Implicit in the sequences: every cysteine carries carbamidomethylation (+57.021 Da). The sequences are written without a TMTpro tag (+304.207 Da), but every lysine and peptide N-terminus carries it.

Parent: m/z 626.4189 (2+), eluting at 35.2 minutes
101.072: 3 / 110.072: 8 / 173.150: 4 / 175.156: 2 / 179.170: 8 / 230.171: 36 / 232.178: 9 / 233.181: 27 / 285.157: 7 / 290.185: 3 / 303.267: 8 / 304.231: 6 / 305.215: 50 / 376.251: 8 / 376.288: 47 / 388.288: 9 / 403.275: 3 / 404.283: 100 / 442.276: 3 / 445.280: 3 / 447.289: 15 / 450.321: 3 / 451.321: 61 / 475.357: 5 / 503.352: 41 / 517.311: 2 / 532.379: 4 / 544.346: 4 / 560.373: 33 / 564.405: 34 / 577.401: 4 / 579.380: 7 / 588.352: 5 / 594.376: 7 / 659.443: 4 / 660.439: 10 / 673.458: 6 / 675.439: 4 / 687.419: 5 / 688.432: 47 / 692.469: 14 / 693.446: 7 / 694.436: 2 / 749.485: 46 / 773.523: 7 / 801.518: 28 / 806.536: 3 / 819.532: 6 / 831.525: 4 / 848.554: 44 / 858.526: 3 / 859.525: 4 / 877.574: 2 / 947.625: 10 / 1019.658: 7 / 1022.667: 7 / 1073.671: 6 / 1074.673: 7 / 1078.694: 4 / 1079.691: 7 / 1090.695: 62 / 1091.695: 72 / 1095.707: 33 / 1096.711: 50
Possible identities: {"ALAIGAK": "moderate"}
Neutral mass: 1250.823 Da
Fragment ions:
451.321	y1
579.380	y3
692.469	y4
376.251	b1
560.373	b3
673.458	b4
801.518	b6
675.439	y4-NH3
532.379	a3
773.523	a6
305.215	intact tag

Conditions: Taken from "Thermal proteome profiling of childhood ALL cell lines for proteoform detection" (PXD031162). The sample was sourced from Homo sapiens. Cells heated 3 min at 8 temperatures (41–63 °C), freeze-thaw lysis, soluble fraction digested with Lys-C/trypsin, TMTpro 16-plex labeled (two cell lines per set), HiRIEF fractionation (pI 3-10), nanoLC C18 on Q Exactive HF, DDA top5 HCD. Sample conditions: material: cells; health: childhood B cell precursor acute lymphoblastic leukemia; extract: soluble protein after heat treatment; fraction: 56. Digestion of the proteins employed trypsin. Precursors were fragmented using HCD; instrument: Q Exactive HF.